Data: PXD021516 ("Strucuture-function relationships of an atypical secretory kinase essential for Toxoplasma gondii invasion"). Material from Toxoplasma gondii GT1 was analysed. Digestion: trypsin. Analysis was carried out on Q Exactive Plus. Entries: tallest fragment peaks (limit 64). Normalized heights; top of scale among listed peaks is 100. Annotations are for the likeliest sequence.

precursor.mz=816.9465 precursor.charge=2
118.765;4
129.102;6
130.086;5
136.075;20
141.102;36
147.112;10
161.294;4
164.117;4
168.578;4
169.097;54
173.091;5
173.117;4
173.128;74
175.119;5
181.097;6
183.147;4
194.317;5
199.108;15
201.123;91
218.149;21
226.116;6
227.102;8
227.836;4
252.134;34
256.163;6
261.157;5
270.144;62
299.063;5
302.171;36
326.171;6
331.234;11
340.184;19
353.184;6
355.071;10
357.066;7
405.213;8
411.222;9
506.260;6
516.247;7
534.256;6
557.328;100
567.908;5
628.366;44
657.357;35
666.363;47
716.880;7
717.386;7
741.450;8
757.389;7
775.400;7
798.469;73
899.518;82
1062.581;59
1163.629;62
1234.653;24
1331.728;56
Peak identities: 129.102 (y1-H2O), 130.086 (y1-NH3), 136.075 (imm Y), 141.102 (internal-PA-CO), 147.112 (y1), 169.097 (internal-PA), 173.091 (internal-AT), 173.128 (a2), 181.097 (internal-TP-H2O), 199.108 (internal-TP), 201.123 (b2), 218.149 (y2), 227.102 (internal-PE), 252.134 (internal-TPA-H2O), 270.144 (internal-TPA), 302.171 (b3), 331.234 (y3), 340.184 (internal-PEL), 411.222 (internal-LAPE), 534.256 (internal-PATYT), 557.328 (y5), 628.366 (y6), 657.357 (y13-H2O++), 666.363 (y13++), 716.880 (y14++), 717.386 (y14++ isotope), 741.450 (y7), 798.469 (y8), 899.518 (y9), 1062.581 (y10), 1163.629 (y11), 1331.728 (y13)
Peptide: SLTPATYTGLAPELAK
Confidence: very strong
Chemical formula: C74H121N17O24 | Theoretical neutral mass: 1631.8770 Da | Precursor error: +0.9 ppm | Matched intensity: 88% | Cleavages seen: 12 of 15 | From protein: Adenylosuccinate lyase (TGGT1_263190, S7UXL4) | Precursor neutral mass: 1631.878 Da | Residues whose order the peaks leave open: S1-L2, P4-A5, P12-E13